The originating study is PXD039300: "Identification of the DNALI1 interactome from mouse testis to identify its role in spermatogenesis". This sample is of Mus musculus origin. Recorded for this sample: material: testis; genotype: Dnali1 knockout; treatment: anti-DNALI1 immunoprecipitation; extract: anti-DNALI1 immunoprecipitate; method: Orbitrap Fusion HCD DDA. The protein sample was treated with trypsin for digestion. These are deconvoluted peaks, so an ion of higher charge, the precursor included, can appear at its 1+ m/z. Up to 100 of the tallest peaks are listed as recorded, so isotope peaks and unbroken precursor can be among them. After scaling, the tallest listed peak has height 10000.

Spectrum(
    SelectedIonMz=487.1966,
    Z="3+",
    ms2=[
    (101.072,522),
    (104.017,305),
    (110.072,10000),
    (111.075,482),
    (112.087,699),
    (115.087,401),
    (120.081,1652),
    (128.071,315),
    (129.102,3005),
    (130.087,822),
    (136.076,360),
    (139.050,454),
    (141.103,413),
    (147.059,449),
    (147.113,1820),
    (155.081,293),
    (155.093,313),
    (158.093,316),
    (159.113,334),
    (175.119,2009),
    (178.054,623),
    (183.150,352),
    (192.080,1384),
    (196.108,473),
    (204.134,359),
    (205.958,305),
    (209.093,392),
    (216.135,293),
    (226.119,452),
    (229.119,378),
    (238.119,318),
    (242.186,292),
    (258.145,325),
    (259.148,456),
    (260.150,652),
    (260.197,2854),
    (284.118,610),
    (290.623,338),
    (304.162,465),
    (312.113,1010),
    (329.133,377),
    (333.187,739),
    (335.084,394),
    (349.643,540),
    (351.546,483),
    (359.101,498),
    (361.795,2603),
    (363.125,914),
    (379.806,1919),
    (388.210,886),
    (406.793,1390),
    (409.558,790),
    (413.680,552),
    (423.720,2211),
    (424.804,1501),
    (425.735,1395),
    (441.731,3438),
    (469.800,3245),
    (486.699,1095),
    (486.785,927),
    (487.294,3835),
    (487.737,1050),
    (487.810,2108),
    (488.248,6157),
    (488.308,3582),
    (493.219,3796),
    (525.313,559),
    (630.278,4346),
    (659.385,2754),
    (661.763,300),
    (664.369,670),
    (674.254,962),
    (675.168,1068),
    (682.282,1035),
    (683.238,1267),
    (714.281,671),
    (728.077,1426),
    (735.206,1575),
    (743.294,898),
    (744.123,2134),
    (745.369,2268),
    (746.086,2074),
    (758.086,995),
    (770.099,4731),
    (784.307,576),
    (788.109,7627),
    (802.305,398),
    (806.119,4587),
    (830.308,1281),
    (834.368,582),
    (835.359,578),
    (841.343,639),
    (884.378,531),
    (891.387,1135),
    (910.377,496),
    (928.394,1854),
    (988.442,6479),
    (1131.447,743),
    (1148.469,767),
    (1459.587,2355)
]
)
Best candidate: HC[Propionamide]C[Carbamidomethyl]PGGFHC[Carbamidomethyl]SAR - 0.90
PTMs: propionamide on C2, carbamidomethylation on C3 and carbamidomethylation on C9
Chemical formula: C58H86N22O17S3
Precursor mass error: -1.6 ppm
Intensity explained: 28%
Bonds covered: 10 of 11
Protein match: Progranulin (Grn, P28798)
Precursor neutral mass: 1458.568 Da
Peak assignments:
ion	m/z
Imm-H	110.072
Imm-H isotope	111.075
Imm-R-NH3	112.087
Imm-F	120.081
y1-NH3	158.093
y1	175.119
a2	284.118
b2	312.113
y3	333.187
y4	493.219
y5	630.278
y11 2+	661.763
b6	683.238
b7	830.308
y7	834.368
y8	891.387
y9	988.442
y10-NH3	1131.447
y10	1148.469
precursor	1459.587